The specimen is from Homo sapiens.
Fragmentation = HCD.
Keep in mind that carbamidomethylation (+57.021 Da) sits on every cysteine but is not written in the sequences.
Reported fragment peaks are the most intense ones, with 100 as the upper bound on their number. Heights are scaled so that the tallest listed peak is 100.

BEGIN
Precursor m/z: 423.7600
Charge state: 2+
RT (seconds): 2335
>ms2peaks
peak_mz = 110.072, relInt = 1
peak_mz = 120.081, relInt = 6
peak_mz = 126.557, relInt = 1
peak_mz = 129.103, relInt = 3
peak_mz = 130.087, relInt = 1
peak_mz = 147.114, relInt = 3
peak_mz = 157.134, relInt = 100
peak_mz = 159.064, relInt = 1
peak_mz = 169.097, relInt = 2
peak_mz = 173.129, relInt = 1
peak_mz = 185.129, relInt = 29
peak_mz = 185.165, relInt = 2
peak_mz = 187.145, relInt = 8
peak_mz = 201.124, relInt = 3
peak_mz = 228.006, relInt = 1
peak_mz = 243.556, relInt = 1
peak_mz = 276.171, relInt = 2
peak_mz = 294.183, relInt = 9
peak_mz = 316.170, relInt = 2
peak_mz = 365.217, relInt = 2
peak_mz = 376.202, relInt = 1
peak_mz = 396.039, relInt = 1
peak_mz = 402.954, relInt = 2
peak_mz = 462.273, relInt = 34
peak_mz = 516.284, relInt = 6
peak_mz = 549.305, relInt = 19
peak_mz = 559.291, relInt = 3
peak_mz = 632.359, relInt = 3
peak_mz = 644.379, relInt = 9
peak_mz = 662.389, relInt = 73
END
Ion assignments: y1 +K 147.114, y2 +F 294.183, y3 +A 365.217, y4 +P 462.273, y5 +S 549.305, y6 +L 662.389, b2 +AI 185.129, y1-H2O 129.103, y1-NH3 130.087, y2-H2O 276.171, y6-H2O 644.379, a2 157.134, int. PA 169.097, int. LS-CO 173.129, int. LS 201.124, imm(F) 120.081
Candidates:
1. AILSPAFK [almost certain]
Modified residues: none
Precursor error: +5.1 ppm
Intensity explained: 90%
Backbone bonds with an ion: 6 of 7
Precursor neutral mass: 845.505 Da
Order not shown by the fragments: A1-I2